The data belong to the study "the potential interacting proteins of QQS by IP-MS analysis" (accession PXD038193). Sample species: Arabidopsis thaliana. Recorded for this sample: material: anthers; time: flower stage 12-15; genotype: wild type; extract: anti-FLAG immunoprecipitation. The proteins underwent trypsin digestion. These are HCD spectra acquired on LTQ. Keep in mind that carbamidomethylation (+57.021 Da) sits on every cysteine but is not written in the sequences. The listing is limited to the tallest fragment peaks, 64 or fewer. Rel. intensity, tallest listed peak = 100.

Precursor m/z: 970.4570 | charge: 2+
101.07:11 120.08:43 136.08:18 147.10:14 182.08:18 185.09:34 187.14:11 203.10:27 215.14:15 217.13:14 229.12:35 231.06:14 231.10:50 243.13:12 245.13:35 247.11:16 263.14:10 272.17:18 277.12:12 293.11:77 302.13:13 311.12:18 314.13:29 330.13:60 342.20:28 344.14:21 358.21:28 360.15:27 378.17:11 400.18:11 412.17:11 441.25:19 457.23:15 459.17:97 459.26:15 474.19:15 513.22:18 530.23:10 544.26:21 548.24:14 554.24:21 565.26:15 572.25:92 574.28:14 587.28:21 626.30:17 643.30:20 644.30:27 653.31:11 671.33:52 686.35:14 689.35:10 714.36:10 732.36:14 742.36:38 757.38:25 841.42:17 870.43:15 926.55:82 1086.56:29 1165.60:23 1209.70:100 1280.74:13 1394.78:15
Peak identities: y1 = 182.08 | y2 = 311.12 | y3 = 412.17 | y4 = 513.22 | y5 = 626.30 | y7 = 870.43 | b2 = 231.06 | b3 = 330.13 | b4 = 459.17 | b5 = 572.25 | b6 = 671.33 | b7 = 742.36 | b8 = 841.42 | y2-H2O = 293.11 | b5-H2O = 554.24 | b6-H2O = 653.31 | a3 = 302.13 | a5 = 544.26 | a7 = 714.36 | int. VEL = 342.20 | int. DVE = 344.14 | int. PFI = 358.21 | int. DPF = 360.15 | int. AVND = 400.18 | int. DVEL = 457.23 | int. PFIT = 459.26 | int. PFITTE = 689.35 | immonium F = 120.08 | immonium Y = 136.08
Candidates, best first:
1. DDVELVAVNDPFITTEY 0.99
Monoisotopic mass: 1938.9099 Da
Mass error: -5.4 ppm
Share of listed intensity explained: 50%
Backbone bonds with an ion: 13 of 16
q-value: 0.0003
Neutral mass: 1938.899 Da